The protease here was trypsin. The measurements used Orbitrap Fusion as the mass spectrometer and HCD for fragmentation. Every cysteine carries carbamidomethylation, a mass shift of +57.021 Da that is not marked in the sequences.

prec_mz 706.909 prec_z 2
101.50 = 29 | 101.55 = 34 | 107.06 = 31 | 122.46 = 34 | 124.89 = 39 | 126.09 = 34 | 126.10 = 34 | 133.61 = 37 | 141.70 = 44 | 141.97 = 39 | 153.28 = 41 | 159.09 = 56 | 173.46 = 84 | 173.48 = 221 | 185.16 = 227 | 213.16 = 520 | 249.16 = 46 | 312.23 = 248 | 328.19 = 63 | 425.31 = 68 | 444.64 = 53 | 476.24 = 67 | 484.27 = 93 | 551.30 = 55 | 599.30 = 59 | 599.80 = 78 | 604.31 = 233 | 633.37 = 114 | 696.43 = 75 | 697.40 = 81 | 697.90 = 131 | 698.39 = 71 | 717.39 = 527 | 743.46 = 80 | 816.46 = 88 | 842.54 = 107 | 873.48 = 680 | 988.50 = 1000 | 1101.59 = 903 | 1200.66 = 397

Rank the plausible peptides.
VLVLDGVIQATER (99%)

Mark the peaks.
185.16 → a2
213.16 → b2
312.23 → b3
328.19 → int. VLD
425.31 → b4
476.24 → y4
551.30 → y10++
604.31 → y5
696.43 → b7
717.39 → y6
816.46 → y7
873.48 → y8
988.50 → y9
1101.59 → y10
1200.66 → y11

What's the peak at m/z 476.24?
At m/z 476.24: y4, corresponding to the last 4 residues (ATER), charge 1+.

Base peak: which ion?
m/z 988.50 is identified as y9, representing the last 9 residues (DGVIQATER), charge 1+.

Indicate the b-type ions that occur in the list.
b2, b3, b4 and b7.